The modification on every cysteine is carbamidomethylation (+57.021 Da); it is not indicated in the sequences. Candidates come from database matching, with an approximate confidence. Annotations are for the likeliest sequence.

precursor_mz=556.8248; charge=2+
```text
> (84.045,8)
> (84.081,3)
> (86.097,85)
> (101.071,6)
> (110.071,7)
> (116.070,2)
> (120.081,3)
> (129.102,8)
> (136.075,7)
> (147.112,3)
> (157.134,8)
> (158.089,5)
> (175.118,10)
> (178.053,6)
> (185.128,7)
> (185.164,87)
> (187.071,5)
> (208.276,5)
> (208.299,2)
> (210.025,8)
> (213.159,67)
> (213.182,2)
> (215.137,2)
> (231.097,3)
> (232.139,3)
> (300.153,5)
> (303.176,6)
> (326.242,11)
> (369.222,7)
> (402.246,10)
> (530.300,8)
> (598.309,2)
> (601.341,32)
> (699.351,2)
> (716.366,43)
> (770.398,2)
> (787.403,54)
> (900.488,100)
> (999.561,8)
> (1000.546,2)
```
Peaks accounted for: y1 (175.118), y2 (232.139), y3 (303.176), y4 (402.246), y5 (530.300), y6 (601.341), y7 (716.366), y8 (787.403), y9 (900.488), y10 (999.561), b2 (213.159), b3 (326.242), a2 (185.164), internal LA-CO (157.134), internal LA (185.128), internal AD (187.071), internal LAD (300.153), Imm-Q-NH3 (84.045), Imm-L/I (86.097), Imm-Q (101.071)
Assignment: IVLADAQVAGR (confidence 99%)
Elemental formula: C48H85N15O15 | Calculated mass: 1111.6350 Da | Precursor mass error: +0.1 ppm | Matched intensity: 87% | Backbone bonds with an ion: 10 of 10 | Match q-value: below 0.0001 | From protein: Amino acid adenylation domain-containing protein (RAM_32025, A0A9R0UBM1) | Residues: 242-252 | Protein's organism: Amycolatopsis mediterranei | Precursor neutral mass: 1111.635 Da | Residues the ladder does not order: none

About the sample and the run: Sample origin: Amycolatopsis mediterranei S699. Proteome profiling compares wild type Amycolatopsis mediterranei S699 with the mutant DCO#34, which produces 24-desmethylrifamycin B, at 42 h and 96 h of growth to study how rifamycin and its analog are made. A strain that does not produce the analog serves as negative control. Sample details: material: cells. The digesting enzyme was trypsin. The instrument in this experiment was Q Exactive.